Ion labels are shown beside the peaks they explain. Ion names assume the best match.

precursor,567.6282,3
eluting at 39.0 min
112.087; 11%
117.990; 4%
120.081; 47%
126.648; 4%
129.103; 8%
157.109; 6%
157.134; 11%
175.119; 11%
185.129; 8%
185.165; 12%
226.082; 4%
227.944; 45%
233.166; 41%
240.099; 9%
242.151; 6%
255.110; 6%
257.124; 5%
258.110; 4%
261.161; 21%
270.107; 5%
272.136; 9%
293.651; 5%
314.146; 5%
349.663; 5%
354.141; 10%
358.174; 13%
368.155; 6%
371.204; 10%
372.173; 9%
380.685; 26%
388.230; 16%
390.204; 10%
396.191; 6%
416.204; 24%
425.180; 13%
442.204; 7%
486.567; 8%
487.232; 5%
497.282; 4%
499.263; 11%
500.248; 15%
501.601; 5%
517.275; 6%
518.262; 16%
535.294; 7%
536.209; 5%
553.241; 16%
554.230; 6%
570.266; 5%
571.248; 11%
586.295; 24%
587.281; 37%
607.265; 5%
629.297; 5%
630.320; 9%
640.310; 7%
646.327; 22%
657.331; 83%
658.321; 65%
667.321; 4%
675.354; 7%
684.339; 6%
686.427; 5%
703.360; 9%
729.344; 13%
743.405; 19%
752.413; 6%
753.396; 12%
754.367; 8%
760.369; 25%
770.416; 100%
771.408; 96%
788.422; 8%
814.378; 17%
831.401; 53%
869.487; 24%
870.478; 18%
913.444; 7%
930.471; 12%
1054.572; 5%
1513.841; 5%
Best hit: not identified
Observed mass: 1699.863 Da

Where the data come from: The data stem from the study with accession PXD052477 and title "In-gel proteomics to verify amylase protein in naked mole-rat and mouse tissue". The study's record names Mus musculus and Heterocephalus glaber. Sample conditions: extract: in-gel tryptic digest. For digestion, trypsin was used. Instrument: Orbitrap Exploris 480; fragmentation: HCD.